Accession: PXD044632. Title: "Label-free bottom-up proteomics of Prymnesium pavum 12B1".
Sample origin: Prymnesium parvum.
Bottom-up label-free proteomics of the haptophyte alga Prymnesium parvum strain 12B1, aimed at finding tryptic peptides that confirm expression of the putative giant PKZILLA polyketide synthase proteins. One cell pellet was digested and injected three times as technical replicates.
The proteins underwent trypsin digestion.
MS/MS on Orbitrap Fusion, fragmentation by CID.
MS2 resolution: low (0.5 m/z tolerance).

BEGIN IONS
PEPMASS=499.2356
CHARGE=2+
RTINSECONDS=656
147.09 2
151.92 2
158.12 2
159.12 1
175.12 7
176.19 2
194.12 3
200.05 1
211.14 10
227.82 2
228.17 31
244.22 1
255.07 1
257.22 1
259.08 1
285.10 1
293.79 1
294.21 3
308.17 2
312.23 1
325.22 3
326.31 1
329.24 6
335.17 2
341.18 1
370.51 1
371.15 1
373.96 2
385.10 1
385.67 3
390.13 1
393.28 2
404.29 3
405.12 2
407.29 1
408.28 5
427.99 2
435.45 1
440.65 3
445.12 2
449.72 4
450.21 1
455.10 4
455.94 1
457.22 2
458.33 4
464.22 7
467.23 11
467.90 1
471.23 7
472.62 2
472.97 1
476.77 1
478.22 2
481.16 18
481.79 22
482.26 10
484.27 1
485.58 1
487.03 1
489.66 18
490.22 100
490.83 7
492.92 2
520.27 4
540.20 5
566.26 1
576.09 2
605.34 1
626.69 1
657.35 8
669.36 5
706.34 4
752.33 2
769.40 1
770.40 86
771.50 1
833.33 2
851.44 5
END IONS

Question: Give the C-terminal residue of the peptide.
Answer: K = lysine.

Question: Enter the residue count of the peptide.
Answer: Its length is 8 residues.

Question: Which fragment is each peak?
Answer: [(211.14, "b2-NH3"), (228.17, "b2"), (294.21, "y2"), (329.24, "b3"), (449.72, "y7++"), (458.33, "b4"), (490.22, "precursor-H2O++"), (669.36, "y5"), (752.33, "y6-H2O"), (770.40, "y6"), (771.50, "y6 13C"), (851.44, "b7")]

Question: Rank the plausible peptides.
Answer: {"VQTEM(+15.99)VM(+15.99)K": 0.99}